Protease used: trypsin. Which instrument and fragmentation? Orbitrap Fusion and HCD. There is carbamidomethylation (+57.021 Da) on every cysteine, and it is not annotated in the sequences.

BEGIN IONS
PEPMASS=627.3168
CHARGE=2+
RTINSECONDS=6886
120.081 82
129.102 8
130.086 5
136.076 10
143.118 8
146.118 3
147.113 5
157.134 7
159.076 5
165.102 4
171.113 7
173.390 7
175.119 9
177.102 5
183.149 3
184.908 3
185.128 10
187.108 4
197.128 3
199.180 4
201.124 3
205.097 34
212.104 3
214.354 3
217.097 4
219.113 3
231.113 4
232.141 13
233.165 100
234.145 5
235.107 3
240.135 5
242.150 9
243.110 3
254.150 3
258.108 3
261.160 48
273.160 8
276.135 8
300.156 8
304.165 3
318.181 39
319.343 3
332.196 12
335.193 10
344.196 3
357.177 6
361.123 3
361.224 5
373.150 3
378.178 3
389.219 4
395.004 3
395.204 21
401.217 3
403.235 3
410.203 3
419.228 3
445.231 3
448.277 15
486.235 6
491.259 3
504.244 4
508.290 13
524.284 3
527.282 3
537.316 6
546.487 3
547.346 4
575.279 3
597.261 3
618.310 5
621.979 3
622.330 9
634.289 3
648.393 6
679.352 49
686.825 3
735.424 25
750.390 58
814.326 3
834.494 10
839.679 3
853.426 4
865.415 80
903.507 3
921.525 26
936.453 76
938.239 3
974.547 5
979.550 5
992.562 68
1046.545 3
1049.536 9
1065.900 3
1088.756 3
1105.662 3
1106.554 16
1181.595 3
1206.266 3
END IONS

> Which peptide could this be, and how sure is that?
FGLADAGNIYGR
Confidence: 99%

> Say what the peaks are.
immonium F = 120.081 | y_8 = 865.415 | y_9 = 936.453 | y_7 = 750.390 | y_6 = 679.352 | b_3 = 318.181 | b_2 = 205.097 | y_3 = 395.204 | y_11 = 1106.554 | y_2 = 232.141 | y_4 = 508.290 | immonium Y = 136.076 | internal LA = 185.128 | y_1 = 175.119 | y_5 = 622.330 | internal GLA = 242.150 | y_10 = 1049.536 | internal GL-CO = 143.118 | internal LAD = 300.156 | internal LA-CO = 157.134 | internal GL = 171.113 | internal GLAD = 357.177 | b_5-H2O = 486.235 | p-H2O 2+ = 618.310 | a_2 = 177.102 | a_4 = 361.224 | b_5 = 504.244 | b_4 = 389.219 | y_4-NH3 = 491.259 | internal AGN = 243.110 | internal ADA = 258.108 | b_6 = 575.279 | y_3-NH3 = 378.178
Probably co-isolated: FLASVSTVLTSK, 2+, precursor 626.86. Ions: y_1 = 147.113 | y_2 = 234.145 | b_2 = 261.160 | b_3 = 332.196 | y_3 = 335.193 | b_4 = 419.228 | y_4 = 448.277 | y_5 = 547.346 | y_6 = 648.393 | y_7 = 735.424 | y_8 = 834.494 | y_9 = 921.525 | y_10 = 992.562